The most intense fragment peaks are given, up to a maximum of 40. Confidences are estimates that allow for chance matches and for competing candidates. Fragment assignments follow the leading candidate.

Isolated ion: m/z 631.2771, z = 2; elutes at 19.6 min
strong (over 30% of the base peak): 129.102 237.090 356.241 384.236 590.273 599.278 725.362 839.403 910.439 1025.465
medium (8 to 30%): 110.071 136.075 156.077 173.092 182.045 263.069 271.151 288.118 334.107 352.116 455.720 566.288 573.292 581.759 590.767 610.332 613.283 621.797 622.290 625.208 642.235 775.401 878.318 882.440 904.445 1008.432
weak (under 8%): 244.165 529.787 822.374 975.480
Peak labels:
173.092 → y2-CH4SO
237.090 → y2
263.069 → int. DM(+15.99)
271.151 → b2
288.118 → y3-CH4SO
334.107 → y3-H2O
352.116 → y3
356.241 → a3
384.236 → b3
455.720 → b8^2
599.278 → precursor-CH4SO^2
610.332 → b5
642.235 → int. PEDNAD
725.362 → b6
822.374 → b7-NH3
839.403 → b7
878.318 → y8
882.440 → a8
910.439 → b8
1008.432 → b9-NH3
1025.465 → b9
Possible peptides:
* RNIPEDNADM(+15.99)A - 99%
PTMs: oxidation on M10
Share of listed intensity explained: 67%
Bond coverage: 7 of 10
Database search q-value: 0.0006
Source protein: Bifunctional purine biosynthesis protein ATIC (ATIC, P31939)
Protein's organism: Homo sapiens
Neutral mass: 1260.540 Da
Order taken from the database: R1-N2, P4-E5, M10-A11

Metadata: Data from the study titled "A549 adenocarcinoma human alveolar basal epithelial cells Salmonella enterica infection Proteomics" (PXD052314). The study's record names Escherichia coli and Homo sapiens. Recorded for this sample: strain: A549; material: cells. No protease digestion was performed before the peptides were measured. Instrument and fragmentation method: Orbitrap Exploris 480, HCD.